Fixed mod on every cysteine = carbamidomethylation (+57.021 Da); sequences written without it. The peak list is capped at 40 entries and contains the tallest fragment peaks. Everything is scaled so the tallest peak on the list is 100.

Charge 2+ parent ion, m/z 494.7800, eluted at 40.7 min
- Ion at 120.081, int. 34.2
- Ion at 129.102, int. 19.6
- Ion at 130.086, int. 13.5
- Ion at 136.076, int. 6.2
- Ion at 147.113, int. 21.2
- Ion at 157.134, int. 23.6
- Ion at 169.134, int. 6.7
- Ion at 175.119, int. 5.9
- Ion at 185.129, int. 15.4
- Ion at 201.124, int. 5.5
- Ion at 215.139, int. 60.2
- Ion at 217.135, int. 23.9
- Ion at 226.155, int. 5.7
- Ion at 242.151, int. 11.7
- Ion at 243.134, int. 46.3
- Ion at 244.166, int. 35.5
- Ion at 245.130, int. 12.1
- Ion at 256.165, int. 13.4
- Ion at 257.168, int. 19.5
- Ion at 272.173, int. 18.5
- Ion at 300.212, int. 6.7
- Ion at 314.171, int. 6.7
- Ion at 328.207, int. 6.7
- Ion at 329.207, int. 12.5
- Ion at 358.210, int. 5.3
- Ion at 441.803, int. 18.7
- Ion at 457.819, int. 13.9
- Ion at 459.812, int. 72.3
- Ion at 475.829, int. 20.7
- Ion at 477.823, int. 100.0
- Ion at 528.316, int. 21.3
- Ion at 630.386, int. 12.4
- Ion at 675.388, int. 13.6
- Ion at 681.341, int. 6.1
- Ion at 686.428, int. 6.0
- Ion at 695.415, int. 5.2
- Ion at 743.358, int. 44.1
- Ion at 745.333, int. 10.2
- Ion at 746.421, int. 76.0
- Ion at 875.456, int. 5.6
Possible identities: {"LQ(+0.98)AFGLNPK": "fairly confident, 90%"}
Mods: deamidation on Q2; Chemical formula: C46H73N11O13; Theoretical neutral mass: 987.5389 Da; Error: +6.6 ppm; Intensity explained: 42%; Bond coverage: 7 of 8; Source protein: Protein KRI1 homolog (KRI1, Q8N9T8); Residues whose order the peaks leave open: G5-L6
Labelled peaks:
- Ion at 120.081, int. 34.2 [immonium F]
- Ion at 129.102, int. 19.6 [y1-H2O]
- Ion at 130.086, int. 13.5 [y1-NH3]
- Ion at 136.076, int. 6.2 [none]
- Ion at 147.113, int. 21.2 [y1]
- Ion at 157.134, int. 23.6 [none]
- Ion at 169.134, int. 6.7 [none]
- Ion at 175.119, int. 5.9 [none]
- Ion at 185.129, int. 15.4 [none]
- Ion at 201.124, int. 5.5 [none]
- Ion at 215.139, int. 60.2 [a2]
- Ion at 217.135, int. 23.9 [none]
- Ion at 226.155, int. 5.7 [y2-H2O]
- Ion at 242.151, int. 11.7 [none]
- Ion at 243.134, int. 46.3 [b2]
- Ion at 244.166, int. 35.5 [y2]
- Ion at 245.130, int. 12.1 [none]
- Ion at 256.165, int. 13.4 [none]
- Ion at 257.168, int. 19.5 [none]
- Ion at 272.173, int. 18.5 [none]
- Ion at 300.212, int. 6.7 [none]
- Ion at 314.171, int. 6.7 [b3]
- Ion at 328.207, int. 6.7 [none]
- Ion at 329.207, int. 12.5 [none]
- Ion at 358.210, int. 5.3 [y3]
- Ion at 441.803, int. 18.7 [none]
- Ion at 457.819, int. 13.9 [none]
- Ion at 459.812, int. 72.3 [none]
- Ion at 475.829, int. 20.7 [none]
- Ion at 477.823, int. 100.0 [none]
- Ion at 528.316, int. 21.3 [y5]
- Ion at 630.386, int. 12.4 [none]
- Ion at 675.388, int. 13.6 [y6]
- Ion at 681.341, int. 6.1 [none]
- Ion at 686.428, int. 6.0 [none]
- Ion at 695.415, int. 5.2 [none]
- Ion at 743.358, int. 44.1 [none]
- Ion at 745.333, int. 10.2 [none]
- Ion at 746.421, int. 76.0 [y7]
- Ion at 875.456, int. 5.6 [y8]

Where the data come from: The biological material was derived from Homo sapiens. Proteins were subjected to digestion with trypsin. Acquired with HCD fragmentation.